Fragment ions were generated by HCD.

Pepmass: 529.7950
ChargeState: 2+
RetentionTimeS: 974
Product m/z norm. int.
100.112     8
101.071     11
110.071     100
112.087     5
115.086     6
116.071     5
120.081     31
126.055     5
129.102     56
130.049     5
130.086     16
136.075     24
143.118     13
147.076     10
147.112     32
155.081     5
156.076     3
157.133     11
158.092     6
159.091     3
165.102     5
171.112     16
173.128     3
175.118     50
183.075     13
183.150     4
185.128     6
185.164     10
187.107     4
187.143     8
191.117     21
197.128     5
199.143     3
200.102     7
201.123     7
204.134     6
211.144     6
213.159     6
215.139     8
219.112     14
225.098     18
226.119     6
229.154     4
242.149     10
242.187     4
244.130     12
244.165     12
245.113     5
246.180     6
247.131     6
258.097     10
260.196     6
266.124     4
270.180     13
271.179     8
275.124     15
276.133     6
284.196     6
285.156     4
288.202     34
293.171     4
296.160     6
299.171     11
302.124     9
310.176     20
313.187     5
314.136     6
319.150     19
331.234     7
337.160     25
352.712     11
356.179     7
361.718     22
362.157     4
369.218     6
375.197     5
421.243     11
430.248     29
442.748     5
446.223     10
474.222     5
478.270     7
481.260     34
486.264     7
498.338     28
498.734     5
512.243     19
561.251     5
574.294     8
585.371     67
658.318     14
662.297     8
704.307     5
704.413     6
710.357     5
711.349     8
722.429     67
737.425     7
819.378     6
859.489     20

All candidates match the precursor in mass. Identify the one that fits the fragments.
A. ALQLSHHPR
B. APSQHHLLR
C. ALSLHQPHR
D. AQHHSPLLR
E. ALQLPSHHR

D - AQHHSPLLR. b and y ions that find a matching peak: 4 for A, 4 for B, 3 for C, 12 for D and 4 for E.

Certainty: almost certain
Interpreted peaks:
| m/z | ion |
|---|---|
| 101.071 | Imm-Q |
| 110.071 | Imm-H |
| 112.087 | Imm-R-17 |
| 158.092 | y_1-17 |
| 175.118 | y_1 |
| 183.075 | b_2-17 |
| 183.150 | internal PL-28 |
| 200.102 | b_2 |
| 211.144 | internal PL |
| 225.098 | internal HS |
| 247.131 | internal HH-28 |
| 266.124 | internal QH |
| 271.179 | y_2-17 |
| 275.124 | internal HH |
| 288.202 | y_2 |
| 319.150 | b_3-18 |
| 337.160 | b_3 |
| 352.712 | y_6-18(2+) |
| 361.718 | y_6(2+) |
| 362.157 | internal HHS |
| 421.243 | y_7-18(2+) |
| 430.248 | y_7(2+) |
| 446.223 | a_4 |
| 474.222 | b_4 |
| 498.338 | y_4 |
| 561.251 | b_5 |
| 585.371 | y_5 |
| 704.413 | y_6-18 |
| 722.429 | y_6 |
| 859.489 | y_7 |